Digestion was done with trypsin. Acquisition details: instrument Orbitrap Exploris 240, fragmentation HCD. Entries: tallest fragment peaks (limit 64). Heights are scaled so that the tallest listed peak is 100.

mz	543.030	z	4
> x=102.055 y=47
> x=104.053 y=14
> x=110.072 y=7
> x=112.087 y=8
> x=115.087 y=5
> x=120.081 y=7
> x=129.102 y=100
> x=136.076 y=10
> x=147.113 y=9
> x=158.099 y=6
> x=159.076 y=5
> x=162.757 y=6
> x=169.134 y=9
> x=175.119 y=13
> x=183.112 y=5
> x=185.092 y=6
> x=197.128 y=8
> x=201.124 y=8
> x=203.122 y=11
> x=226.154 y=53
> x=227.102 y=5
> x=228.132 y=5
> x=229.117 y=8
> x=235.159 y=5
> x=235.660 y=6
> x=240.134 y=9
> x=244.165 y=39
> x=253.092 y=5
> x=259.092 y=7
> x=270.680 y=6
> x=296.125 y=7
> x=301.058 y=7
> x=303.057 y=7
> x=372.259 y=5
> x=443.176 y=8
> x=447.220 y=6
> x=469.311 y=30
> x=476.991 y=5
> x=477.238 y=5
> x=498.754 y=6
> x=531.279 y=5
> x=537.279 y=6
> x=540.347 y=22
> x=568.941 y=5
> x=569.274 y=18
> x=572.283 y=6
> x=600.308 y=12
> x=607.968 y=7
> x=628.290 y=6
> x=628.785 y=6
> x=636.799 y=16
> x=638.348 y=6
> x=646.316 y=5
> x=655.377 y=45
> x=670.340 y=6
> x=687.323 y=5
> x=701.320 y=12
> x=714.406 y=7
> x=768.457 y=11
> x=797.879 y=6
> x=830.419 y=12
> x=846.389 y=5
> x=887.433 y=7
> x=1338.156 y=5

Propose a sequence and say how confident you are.
KVTKN[Deamidated]EEPSEEEIDAPKPK, probability 90%

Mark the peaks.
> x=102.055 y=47 imm(E)
> x=104.053 y=14 ?
> x=110.072 y=7 ?
> x=112.087 y=8 ?
> x=115.087 y=5 ?
> x=120.081 y=7 ?
> x=129.102 y=100 y1-H2O
> x=136.076 y=10 ?
> x=147.113 y=9 y1
> x=158.099 y=6 ?
> x=159.076 y=5 ?
> x=162.757 y=6 ?
> x=169.134 y=9 ?
> x=175.119 y=13 ?
> x=183.112 y=5 ?
> x=185.092 y=6 ?
> x=197.128 y=8 ?
> x=201.124 y=8 ?
> x=203.122 y=11 ?
> x=226.154 y=53 y2-H2O
> x=227.102 y=5 ?
> x=228.132 y=5 ?
> x=229.117 y=8 ?
> x=235.159 y=5 y4++
> x=235.660 y=6 ?
> x=240.134 y=9 ?
> x=244.165 y=39 y2
> x=253.092 y=5 ?
> x=259.092 y=7 ?
> x=270.680 y=6 y5++
> x=296.125 y=7 ?
> x=301.058 y=7 ?
> x=303.057 y=7 ?
> x=372.259 y=5 y3
> x=443.176 y=8 int(EEPS)
> x=447.220 y=6 ?
> x=469.311 y=30 y4
> x=476.991 y=5 ?
> x=477.238 y=5 ?
> x=498.754 y=6 b9-H2O++
> x=531.279 y=5 ?
> x=537.279 y=6 ?
> x=540.347 y=22 y5
> x=568.941 y=5 ?
> x=569.274 y=18 ?
> x=572.283 y=6 b10++
> x=600.308 y=12 ?
> x=607.968 y=7 ?
> x=628.290 y=6 b11-NH3++
> x=628.785 y=6 ?
> x=636.799 y=16 b11++
> x=638.348 y=6 y6-NH3
> x=646.316 y=5 ?
> x=655.377 y=45 y6
> x=670.340 y=6 y12++
> x=687.323 y=5 ?
> x=701.320 y=12 b12++
> x=714.406 y=7 ?
> x=768.457 y=11 y7
> x=797.879 y=6 ?
> x=830.419 y=12 b7
> x=846.389 y=5 ?
> x=887.433 y=7 ?
> x=1338.156 y=5 ?